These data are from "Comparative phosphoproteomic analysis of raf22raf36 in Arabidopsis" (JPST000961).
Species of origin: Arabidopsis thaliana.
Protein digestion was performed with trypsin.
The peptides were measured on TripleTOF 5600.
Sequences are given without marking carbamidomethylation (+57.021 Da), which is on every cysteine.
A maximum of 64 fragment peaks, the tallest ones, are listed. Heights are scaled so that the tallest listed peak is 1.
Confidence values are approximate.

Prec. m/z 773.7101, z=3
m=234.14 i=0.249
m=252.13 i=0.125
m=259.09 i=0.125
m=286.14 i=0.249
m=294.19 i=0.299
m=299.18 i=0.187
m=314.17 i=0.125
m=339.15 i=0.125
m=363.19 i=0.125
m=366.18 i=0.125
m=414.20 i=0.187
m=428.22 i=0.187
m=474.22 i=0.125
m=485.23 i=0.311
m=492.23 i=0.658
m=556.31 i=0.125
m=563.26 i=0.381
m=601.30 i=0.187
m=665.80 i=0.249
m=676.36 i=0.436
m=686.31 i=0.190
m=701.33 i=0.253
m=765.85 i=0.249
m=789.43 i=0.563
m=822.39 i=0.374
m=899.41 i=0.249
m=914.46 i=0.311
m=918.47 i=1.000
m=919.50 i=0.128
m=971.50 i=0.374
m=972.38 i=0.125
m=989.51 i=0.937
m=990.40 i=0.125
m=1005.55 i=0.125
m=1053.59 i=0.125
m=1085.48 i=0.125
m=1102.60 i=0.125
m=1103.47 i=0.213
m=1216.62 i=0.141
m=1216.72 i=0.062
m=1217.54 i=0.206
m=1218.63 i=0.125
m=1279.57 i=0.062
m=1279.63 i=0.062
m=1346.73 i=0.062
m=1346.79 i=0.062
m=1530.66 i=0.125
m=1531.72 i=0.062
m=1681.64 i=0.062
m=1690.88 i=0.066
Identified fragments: y2 +SK 234.14, y3 +E 363.19, y4 +E 492.23, y5 +A 563.26, y6 +L 676.36, y7 +I 789.43, y8 +E 918.47, y9 +A 989.51, y10 +I 1102.60, b3 +DGL 286.14, b4 +Q 414.20, b5 +A 485.23, b10 990.40, b11 +I 1103.47, b12 +N 1217.54, b15 +IAE 1530.66, y4-H2O 474.22, y9-H2O 971.50, b10-H2O 972.38, b11-H2O 1085.48, int. EE 259.09
Putative peptide: DGLQADTDSSINIAEILAEESK, 0.99
Molecular formula: C96H159N25O41 | Theoretical neutral mass: 2318.1125 Da | Mass error: -1.7 ppm | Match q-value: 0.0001 | Measured neutral mass: 2318.108 Da | Order taken from the database: D1-L3, D6-S10, S21-K22